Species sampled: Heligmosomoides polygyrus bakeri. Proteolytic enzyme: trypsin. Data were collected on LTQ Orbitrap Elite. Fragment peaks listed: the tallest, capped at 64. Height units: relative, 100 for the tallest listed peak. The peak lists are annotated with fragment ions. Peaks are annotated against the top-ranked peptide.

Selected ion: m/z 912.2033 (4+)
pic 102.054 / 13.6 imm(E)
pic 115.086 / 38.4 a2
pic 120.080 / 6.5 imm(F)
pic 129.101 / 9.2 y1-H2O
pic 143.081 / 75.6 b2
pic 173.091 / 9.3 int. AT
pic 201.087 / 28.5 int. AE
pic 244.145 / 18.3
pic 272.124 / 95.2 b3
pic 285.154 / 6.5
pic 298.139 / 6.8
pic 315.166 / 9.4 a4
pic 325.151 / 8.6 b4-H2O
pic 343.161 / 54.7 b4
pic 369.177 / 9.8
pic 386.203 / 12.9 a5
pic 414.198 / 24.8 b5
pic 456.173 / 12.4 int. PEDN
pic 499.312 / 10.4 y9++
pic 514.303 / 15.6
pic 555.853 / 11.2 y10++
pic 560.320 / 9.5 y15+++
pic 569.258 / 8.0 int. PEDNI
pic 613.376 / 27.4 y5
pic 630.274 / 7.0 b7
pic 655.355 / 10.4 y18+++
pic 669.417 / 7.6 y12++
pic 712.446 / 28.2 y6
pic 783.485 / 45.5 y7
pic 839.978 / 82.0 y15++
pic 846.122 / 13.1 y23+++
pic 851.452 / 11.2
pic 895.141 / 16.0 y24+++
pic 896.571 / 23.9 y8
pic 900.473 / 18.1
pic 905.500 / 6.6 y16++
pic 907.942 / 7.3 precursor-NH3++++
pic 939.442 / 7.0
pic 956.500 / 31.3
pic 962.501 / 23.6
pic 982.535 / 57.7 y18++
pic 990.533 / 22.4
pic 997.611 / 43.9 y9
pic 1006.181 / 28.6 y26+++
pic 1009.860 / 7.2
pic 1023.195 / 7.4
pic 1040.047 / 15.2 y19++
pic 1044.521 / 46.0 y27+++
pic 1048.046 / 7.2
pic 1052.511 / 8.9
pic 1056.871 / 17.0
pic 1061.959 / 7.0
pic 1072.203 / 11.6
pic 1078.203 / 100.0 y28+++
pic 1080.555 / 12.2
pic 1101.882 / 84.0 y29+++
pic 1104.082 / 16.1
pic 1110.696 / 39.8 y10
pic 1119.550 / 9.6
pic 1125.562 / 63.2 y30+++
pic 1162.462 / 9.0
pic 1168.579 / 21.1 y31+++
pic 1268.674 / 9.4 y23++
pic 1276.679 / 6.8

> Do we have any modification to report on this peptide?
Yes, as follows: oxidation on M8.

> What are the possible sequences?
AAEAATDM[+15.9949]WFSELKDPGMPEDNILTLAVVNRPK
ID confidence: very strong

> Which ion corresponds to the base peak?
m/z: 1078.203 | Ion: y28+++ | Description: the last 28 residues (TDMWFSELKDPGMPEDNILTLAVVNRPK), charge 3+

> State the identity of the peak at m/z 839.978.
The ion y15++ accounts for m/z 839.978: the last 15 residues (PEDNILTLAVVNRPK), charge 2+.

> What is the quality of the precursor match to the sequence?
The m/z should be 912.2036 in theory, so the error is -0.4 ppm.